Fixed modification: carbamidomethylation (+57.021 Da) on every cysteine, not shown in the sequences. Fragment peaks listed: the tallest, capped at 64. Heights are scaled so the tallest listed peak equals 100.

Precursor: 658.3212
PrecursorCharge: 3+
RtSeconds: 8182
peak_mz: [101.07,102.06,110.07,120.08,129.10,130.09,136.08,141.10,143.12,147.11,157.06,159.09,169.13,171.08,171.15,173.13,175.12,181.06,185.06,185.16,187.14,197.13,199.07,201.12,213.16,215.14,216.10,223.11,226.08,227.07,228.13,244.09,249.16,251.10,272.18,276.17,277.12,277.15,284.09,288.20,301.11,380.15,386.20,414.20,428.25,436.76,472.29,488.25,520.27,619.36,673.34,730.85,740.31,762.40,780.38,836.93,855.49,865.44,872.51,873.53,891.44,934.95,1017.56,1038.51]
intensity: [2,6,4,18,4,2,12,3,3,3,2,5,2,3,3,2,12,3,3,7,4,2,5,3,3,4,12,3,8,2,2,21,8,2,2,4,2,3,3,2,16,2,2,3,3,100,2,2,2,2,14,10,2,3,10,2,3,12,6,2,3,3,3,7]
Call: NEGLVDGWDDPRFPTVR [near certain, 99%]
Monoisotopic mass: 1971.9439 Da | Matched intensity: 71% | Bonds covered: 9 of 16 | Protein match: Bifunctional glutamate/proline--tRNA ligase (EPRS1, P07814) | Residues whose order the peaks leave open: N1-E2, G7-D10, P11-R12, P14-V16
Peak identities:
* 102.06 = immonium E
* 120.08 = immonium F
* 159.09 = immonium W
* 173.13 = internal-TV-28
* 175.12 = y1
* 185.16 = internal-LV-28
* 201.12 = internal-TV
* 213.16 = internal-LV
* 216.10 = a2
* 226.08 = b2-18
* 227.07 = b2-17
* 228.13 = y4-17^2+
* 244.09 = b2
* 284.09 = b3-17
* 301.11 = b3
* 386.20 = a4
* 414.20 = b4
* 428.25 = y7-17^2+
* 436.76 = y7^2+
* 472.29 = y4
* 619.36 = y5
* 673.34 = y11^2+
* 730.85 = y12^2+
* 780.38 = y13^2+
* 836.93 = y14^2+
* 855.49 = y7-17
* 865.44 = y15^2+
* 872.51 = y7

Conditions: The sample was prepared from Homo sapiens. Sample details: method: Q Exactive, LC-MS/MS. Dissociation method: HCD.